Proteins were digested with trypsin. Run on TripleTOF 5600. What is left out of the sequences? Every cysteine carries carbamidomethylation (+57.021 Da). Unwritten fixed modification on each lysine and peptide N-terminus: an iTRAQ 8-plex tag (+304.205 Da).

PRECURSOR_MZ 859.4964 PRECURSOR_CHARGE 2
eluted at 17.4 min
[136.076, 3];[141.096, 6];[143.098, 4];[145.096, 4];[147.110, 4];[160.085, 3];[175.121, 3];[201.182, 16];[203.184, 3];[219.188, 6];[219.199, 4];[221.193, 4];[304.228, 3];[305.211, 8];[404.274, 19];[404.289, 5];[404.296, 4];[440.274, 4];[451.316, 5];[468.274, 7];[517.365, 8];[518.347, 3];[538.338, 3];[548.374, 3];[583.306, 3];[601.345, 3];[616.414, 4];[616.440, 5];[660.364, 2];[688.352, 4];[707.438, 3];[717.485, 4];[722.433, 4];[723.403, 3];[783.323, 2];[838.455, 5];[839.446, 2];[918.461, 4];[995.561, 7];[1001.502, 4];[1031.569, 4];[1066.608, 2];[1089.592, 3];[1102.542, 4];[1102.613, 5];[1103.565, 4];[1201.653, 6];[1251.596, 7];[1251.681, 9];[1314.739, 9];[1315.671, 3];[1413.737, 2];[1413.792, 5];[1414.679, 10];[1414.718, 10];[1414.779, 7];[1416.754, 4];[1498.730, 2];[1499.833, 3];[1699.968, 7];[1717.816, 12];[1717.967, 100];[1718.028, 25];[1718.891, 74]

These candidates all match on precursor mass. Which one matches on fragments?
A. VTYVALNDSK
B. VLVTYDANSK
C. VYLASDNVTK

B: VLVTYDANSK. Series b and y, matched ions: 3 for A, 11 for B and 3 for C.

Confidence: 99%
Peak labels:
404.27,b1+
1314.74,y9+
517.37,b2+
305.21,intact tag
995.56,b6+
1201.65,y8+
616.44,b3+
838.46,y5+
451.32,y1+
1001.50,y6+
717.49,b4+
136.08,imm Y
1066.61,b7+